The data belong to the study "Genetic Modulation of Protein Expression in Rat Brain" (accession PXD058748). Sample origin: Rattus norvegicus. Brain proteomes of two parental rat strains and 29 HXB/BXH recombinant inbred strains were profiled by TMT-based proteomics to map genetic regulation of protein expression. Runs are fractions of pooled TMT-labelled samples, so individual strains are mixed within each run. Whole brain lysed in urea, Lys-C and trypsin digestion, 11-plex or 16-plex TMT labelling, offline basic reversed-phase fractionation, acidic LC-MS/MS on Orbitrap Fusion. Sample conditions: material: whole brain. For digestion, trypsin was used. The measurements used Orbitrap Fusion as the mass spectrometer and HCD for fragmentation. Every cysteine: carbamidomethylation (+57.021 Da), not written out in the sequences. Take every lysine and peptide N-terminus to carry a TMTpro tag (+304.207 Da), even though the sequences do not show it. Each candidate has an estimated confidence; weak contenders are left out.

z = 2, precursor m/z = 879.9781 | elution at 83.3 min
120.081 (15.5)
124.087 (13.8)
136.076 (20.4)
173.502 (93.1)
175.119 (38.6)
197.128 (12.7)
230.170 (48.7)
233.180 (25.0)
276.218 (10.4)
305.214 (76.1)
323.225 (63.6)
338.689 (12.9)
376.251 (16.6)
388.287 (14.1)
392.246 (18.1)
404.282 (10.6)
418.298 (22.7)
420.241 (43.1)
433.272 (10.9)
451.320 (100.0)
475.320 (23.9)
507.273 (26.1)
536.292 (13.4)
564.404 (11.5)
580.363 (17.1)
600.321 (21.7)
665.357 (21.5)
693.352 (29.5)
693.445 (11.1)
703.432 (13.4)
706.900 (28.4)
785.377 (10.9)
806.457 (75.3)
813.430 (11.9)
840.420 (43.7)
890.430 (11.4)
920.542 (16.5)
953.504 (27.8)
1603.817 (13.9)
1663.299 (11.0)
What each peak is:
120.08,imm(F)
305.21,whole tag
392.25,a1
420.24,b1
451.32,y1
507.27,b2
580.36,y2
665.36,a3
693.35,b3
806.46,y4
840.42,b4
953.50,b5
Candidate peptides: {"DSWFLPEEK": "confident, 99%"}
Modified residues: only the fixed ones | Chemical formula: C70[13C]14H125N13[15N]4O23 | Calculated monoisotopic mass: 1757.9485 Da | Cleavages seen: 7 of 8 | Taxon: Rattus norvegicus | Residues the ladder does not order: P6-E7